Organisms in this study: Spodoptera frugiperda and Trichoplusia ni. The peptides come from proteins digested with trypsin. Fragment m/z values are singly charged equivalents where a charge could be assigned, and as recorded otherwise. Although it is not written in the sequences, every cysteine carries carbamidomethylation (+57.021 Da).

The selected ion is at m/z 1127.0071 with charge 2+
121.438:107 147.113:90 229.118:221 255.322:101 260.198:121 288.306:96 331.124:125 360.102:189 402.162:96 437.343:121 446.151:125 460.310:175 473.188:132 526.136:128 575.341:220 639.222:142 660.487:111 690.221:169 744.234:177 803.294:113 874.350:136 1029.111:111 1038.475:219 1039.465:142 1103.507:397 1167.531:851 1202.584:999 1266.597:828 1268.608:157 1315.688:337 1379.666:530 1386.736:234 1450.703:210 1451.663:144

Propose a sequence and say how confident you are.
IDEDSNEAIVENM[Oxidation]SDDSLIK, probability 99%

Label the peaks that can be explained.
147.113 → y(1)
229.118 → b(2)
260.198 → y(2)
331.124 → internal SNE
360.102 → internal DED
402.162 → internal SNEA
446.151 → internal EDSN
460.310 → y(4)
473.188 → b(4)
575.341 → y(5)
803.294 → b(7)
874.350 → b(8)
1038.475 → y(9)
1167.531 → y(10)
1202.584 → y(11)-CH4SO
1266.597 → y(11)
1379.666 → y(12)
1450.703 → y(13)

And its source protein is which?
Uncharacterized protein LOC113496571 (LOC113496571, A0A7E5VU14, Trichoplusia ni), residues 269 to 288.

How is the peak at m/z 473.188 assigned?
Assignment for m/z 473.188: b(4), i.e. the first 4 residues (IDED), charge 1+.

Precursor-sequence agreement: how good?
Computed m/z 1127.0074, giving -0.2 ppm error.

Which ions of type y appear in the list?
y1, y2, y4, y5, y9, y10, y11, y12 and y13.